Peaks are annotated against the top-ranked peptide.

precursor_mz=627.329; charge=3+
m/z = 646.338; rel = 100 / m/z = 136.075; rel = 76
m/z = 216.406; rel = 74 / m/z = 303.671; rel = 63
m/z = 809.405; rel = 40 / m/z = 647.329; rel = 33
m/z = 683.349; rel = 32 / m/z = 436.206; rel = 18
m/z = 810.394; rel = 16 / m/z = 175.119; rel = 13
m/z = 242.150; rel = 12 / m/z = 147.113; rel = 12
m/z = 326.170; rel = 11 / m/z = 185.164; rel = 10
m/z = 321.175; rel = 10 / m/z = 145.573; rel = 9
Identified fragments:
  136.075 imm(Y)
  147.113 y1
  242.150 b2
  321.175 y3
  326.170 int PID
  436.206 y4
  646.338 y6
  683.349 b6
  809.405 y7
Possible peptides:
#1 QLNPMVFAGIYPIDSSK - 0.90
Mods: none | Formula: C86H134N20O25S | Calculated monoisotopic mass: 1878.9550 Da | Source protein: Elongation factor 4 (lepA, Q8DTF3) | Residues: 299-315 | Species: Streptococcus mutans | Residues whose order the peaks leave open: Q1-L2, N3-V6, F7-I10, P12-I13

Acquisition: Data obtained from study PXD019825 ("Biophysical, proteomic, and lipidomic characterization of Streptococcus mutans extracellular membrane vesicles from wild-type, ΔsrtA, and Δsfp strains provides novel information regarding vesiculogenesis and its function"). Species of origin: Streptococcus mutans serotype C. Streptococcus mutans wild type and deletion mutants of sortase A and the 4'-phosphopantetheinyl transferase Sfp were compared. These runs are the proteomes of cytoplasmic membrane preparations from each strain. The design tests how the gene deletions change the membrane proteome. Experimental condition: material: cytoplasmic membrane; medium: Terleckyj defined medium; genotype: wild type. The proteins underwent trypsin digestion. Analysis was carried out on Q Exactive HF.